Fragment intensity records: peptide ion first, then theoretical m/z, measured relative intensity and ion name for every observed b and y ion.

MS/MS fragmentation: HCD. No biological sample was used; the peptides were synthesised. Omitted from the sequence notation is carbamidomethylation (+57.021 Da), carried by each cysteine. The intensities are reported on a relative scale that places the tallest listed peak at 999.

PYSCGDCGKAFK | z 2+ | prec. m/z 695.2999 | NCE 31
(147.113 | 149) y1
(261.123 | 447) b2
(294.181 | 191) y2
(348.155 | 199) b3
(365.218 | 152) y3
(493.313 | 33) y4
(508.186 | 42) b4
(521.726 | 99) y9^2+
(548.713 | 95) b10^2+
(550.335 | 62) y5
(565.242 | 248) y10^2+
(622.247 | 48) b11^2+
(646.774 | 310) y11^2+
(680.234 | 126) b6
(710.365 | 245) y6
(825.392 | 69) y7
(840.265 | 18) b7
(882.414 | 297) y8
(897.287 | 28) b8
(1025.381 | 96) b9
(1042.444 | 276) y9
(1096.419 | 83) b10
(1129.476 | 999) y10
(1243.487 | 73) b11
(1292.540 | 270) y11

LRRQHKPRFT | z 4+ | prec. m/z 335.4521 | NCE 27
(120.066 | 35) y1
(213.650 | 43) b3^2+
(231.142 | 31) b5^3+
(260.648 | 145) y4^2+
(273.840 | 999) b6^3+
(277.680 | 102) b4^2+
(306.191 | 41) b7^3+
(346.209 | 407) b5^2+
(358.225 | 124) b8^3+
(407.248 | 36) b9^3+
(410.257 | 156) b6^2+
(423.235 | 81) y3
(520.288 | 967) y4
(554.352 | 62) b4
(648.383 | 30) y5

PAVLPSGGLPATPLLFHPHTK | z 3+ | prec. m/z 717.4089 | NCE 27
(147.113 | 32) y1
(169.097 | 244) b2
(268.166 | 657) b3
(381.250 | 295) b4
(385.219 | 28) y3
(482.272 | 152) y4
(545.314 | 210) y9^2+
(595.838 | 40) y10^2+
(619.331 | 39) y5
(679.377 | 82) b8
(679.883 | 213) y12^2+
(766.399 | 88) y6
(792.461 | 136) b9
(836.962 | 40) y16^2+
(879.484 | 64) y7
(885.489 | 999) y17^2+
(942.031 | 149) y18^2+
(960.551 | 43) b11
(1061.599 | 63) b12
(1089.620 | 260) y9
(1190.668 | 35) y10
(1358.758 | 215) y12

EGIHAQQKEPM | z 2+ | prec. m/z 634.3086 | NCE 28
(150.058 | 53) y1
(187.071 | 9) b2
(247.111 | 999) y2
(300.155 | 4) b3
(376.154 | 28) y3
(437.214 | 45) b4
(446.735 | 17) b8^2+
(484.735 | 110) y8^2+
(504.249 | 22) y4
(508.251 | 44) b5
(511.257 | 122) b9^2+
(541.277 | 13) y9^2+
(559.783 | 81) b10^2+
(569.787 | 28) y10^2+
(632.307 | 14) y5
(636.310 | 42) b6
(760.366 | 14) y6
(764.369 | 49) b7
(831.403 | 28) y7
(892.464 | 63) b8
(968.462 | 17) y8
(1021.506 | 205) b9

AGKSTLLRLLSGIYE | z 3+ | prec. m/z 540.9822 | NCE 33
(129.066 | 14) b2
(148.060 | 999) y1
(257.161 | 55) b3
(311.124 | 893) y2
(344.193 | 59) b4
(414.259 | 59) b8^2+
(445.241 | 22) b5
(470.801 | 80) b9^2+
(527.343 | 121) b10^2+
(558.325 | 32) b6
(570.859 | 57) b11^2+
(599.369 | 673) b12^2+
(655.911 | 304) b13^2+
(671.409 | 16) b7
(737.443 | 30) b14^2+
(827.510 | 26) b8
(940.594 | 27) b9
(1053.678 | 24) b10
(1140.710 | 7) b11
(1197.731 | 230) b12
(1310.815 | 81) b13

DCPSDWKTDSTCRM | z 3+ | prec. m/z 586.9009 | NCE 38
(150.058 | 58) y1
(276.065 | 261) b2
(284.123 | 54) y4^2+
(466.190 | 87) y3
(499.723 | 150) y8^2+
(567.238 | 120) y4
(592.763 | 89) y9^2+
(650.276 | 66) y10^2+
(654.270 | 591) y5
(693.792 | 161) y11^2+
(742.319 | 225) y12^2+
(769.297 | 327) y6
(870.344 | 999) y7
(998.439 | 403) y8
(1184.519 | 141) y9
(1299.546 | 77) y10

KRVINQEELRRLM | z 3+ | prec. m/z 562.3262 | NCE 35
(150.058 | 301) y1
(263.142 | 67) y2
(285.203 | 180) b2
(306.203 | 58) b5^2+
(344.718 | 999) y5^2+
(409.239 | 439) y6^2+
(419.243 | 119) y3
(434.754 | 100) b7^2+
(497.356 | 182) b4
(499.275 | 83) b8^2+
(594.811 | 164) y9^2+
(611.399 | 191) b5
(651.353 | 324) y10^2+
(700.888 | 864) y11^2+
(711.918 | 100) b11^2+
(868.500 | 158) b7
(997.543 | 245) b8

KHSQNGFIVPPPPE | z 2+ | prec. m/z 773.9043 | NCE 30
(148.060 | 14) y1
(245.113 | 138) y2
(266.161 | 17) b2
(342.166 | 635) y3
(353.193 | 7) b3
(400.196 | 14) b7^2+
(439.219 | 436) y4
(456.738 | 28) b8^2+
(481.252 | 6) b4
(506.272 | 37) b9^2+
(536.271 | 999) y5
(554.799 | 97) b10^2+
(595.295 | 20) b5
(603.325 | 75) b11^2+
(635.340 | 12) y6
(651.851 | 45) b12^2+
(700.378 | 9) b13^2+
(799.385 | 54) b7
(912.469 | 105) b8
(1011.537 | 599) b9
(1108.590 | 80) b10
(1205.643 | 51) b11

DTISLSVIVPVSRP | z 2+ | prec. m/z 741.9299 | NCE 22
(116.071 | 26) y1
(217.082 | 34) b2
(272.172 | 28) y2
(330.166 | 56) b3
(359.204 | 47) y3
(417.198 | 108) b4
(458.272 | 17) y4
(530.282 | 83) b5
(555.325 | 999) y5
(577.351 | 11) y11^2+
(617.314 | 127) b6
(633.893 | 21) y12^2+
(654.393 | 524) y6
(684.398 | 42) b13^2+
(716.383 | 105) b7
(767.477 | 873) y7
(829.467 | 193) b8
(866.546 | 256) y8
(928.535 | 160) b9
(953.578 | 559) y9
(1025.588 | 5) b10
(1066.662 | 90) y10
(1124.656 | 7) b11
(1153.694 | 136) y11
(1266.778 | 6) y12
(1367.789 | 20) b13
(1367.826 | 20) y13

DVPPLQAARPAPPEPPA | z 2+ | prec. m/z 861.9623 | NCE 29
(187.108 | 162) y2
(215.103 | 28) b2
(284.160 | 458) y3
(312.155 | 23) b3
(607.309 | 110) y6
(650.351 | 21) b6
(706.388 | 33) y14^2+
(754.915 | 999) y15^2+
(768.912 | 22) b15^2+
(817.438 | 75) b16^2+
(931.500 | 31) y9
(948.526 | 40) b9
(1002.537 | 32) y10
(1073.574 | 38) y11
(1116.616 | 45) b11
(1201.632 | 22) y12
(1411.769 | 27) y14
(1439.764 | 77) b14

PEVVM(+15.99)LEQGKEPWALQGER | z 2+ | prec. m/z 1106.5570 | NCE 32
(175.119 | 167) y1
(227.103 | 477) b2
(326.171 | 686) b3
(361.183 | 140) y3
(425.239 | 278) b4
(489.242 | 228) y4
(572.275 | 219) b5
(602.326 | 121) y5
(673.363 | 141) y6
(685.359 | 95) b6
(814.401 | 128) b7
(956.495 | 999) y8
(1085.537 | 249) y9
(1213.632 | 101) y10
(1256.619 | 73) b11
(1270.654 | 409) y11
(1398.712 | 293) y12
(1527.755 | 368) y13
(1640.839 | 264) y14
(1723.872 | 133) b15

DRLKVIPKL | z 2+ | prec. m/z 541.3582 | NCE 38
(132.102 | 54) y1
(260.197 | 318) y2
(272.135 | 107) b2
(357.250 | 398) y3
(363.237 | 44) b6^2+
(385.219 | 37) b3
(411.763 | 34) b7^2+
(470.334 | 26) y4
(475.811 | 75) b8^2+
(513.314 | 278) b4
(612.383 | 707) b5
(725.467 | 999) b6

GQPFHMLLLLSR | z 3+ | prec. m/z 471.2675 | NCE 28
(175.119 | 46) y1
(186.087 | 373) b2
(262.151 | 45) y2
(375.235 | 155) y3
(488.319 | 269) y4
(491.797 | 605) y8^2+
(565.331 | 171) y9^2+
(601.403 | 206) y5
(613.858 | 999) y10^2+
(714.487 | 216) y6
(811.392 | 29) b7
(845.528 | 313) y7
(924.476 | 28) b8
(982.587 | 167) y8